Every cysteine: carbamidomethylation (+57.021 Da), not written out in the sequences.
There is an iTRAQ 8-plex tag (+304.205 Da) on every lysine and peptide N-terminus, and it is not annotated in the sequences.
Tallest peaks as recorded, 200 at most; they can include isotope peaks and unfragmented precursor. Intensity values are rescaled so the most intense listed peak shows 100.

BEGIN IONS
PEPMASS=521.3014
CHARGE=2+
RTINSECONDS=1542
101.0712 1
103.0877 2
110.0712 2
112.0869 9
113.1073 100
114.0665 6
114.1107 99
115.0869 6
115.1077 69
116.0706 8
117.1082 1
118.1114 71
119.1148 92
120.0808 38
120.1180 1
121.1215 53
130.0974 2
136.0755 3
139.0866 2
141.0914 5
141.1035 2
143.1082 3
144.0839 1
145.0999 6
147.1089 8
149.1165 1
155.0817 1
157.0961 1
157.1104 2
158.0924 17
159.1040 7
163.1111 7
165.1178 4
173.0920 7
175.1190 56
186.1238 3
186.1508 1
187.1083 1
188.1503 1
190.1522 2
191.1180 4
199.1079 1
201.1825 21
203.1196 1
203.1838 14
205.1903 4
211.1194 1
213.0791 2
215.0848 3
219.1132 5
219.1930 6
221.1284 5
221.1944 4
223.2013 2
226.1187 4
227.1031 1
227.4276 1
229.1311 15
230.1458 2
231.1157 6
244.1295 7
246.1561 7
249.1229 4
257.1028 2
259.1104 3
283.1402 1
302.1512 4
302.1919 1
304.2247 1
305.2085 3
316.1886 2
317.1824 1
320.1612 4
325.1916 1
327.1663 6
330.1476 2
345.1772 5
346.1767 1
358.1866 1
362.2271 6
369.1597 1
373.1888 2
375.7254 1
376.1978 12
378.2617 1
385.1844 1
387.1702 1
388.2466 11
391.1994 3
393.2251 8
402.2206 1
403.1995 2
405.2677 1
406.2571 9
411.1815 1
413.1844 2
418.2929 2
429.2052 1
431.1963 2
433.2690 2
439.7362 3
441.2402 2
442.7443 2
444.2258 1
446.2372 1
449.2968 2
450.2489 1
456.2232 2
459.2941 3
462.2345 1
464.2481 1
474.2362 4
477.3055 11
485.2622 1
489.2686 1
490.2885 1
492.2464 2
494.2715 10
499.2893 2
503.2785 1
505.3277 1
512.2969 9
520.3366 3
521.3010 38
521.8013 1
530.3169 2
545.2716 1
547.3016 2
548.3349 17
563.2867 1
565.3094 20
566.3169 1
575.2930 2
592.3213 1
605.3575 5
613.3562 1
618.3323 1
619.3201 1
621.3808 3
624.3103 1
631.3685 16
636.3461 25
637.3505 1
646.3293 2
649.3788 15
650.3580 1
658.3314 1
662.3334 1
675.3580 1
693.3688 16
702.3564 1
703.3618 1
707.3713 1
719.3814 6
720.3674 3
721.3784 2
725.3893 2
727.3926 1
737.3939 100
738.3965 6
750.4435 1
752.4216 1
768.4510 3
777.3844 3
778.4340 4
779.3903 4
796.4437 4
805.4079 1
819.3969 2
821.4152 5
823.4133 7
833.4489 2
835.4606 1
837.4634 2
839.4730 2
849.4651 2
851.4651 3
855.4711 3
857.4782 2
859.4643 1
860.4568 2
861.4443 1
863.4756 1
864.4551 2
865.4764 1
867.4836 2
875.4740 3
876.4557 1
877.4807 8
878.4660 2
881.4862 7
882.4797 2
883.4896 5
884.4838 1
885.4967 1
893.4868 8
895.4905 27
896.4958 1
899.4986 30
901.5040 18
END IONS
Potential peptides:
1. TAATFAR	0.99
Intensity explained: 55%
Cleavages seen: 6 of 6
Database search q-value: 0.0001
Annotated peaks:
112.0869 → immonium R-NH3
113.1073 → reporter
114.1107 → reporter
115.1077 → reporter
117.1082 → reporter
118.1114 → reporter
119.1148 → reporter
120.1180 → reporter
121.1215 → reporter
158.0924 → y1-NH3
175.1190 → y1
226.1187 → internal AAT-H2O
229.1311 → y2-NH3
244.1295 → internal AAT
246.1561 → y2
302.1512 → internal ATF-H2O
320.1612 → internal ATF
376.1978 → y3-NH3
378.2617 → a1
391.1994 → internal AATF
393.2251 → y3
406.2571 → b1
494.2715 → y4
512.2969 → p-H2O^2
521.3010 → p^2
521.8013 → p^2 iso1
547.3016 → y5-H2O
548.3349 → b3
565.3094 → y5
566.3169 → y5 iso1
618.3323 → y6-H2O
619.3201 → y6-NH3
631.3685 → b4-H2O
636.3461 → y6
637.3505 → y6 iso1
649.3788 → b4
768.4510 → a5
778.4340 → b5-H2O
796.4437 → b5
867.4836 → b6

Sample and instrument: Species of origin: Capra hircus. Recorded for this sample: strain: Anhui white goat; material: ovary; itraq mix: prepubertal and pubertal ovaries. The sample was digested using trypsin. MS used: Q Exactive HF.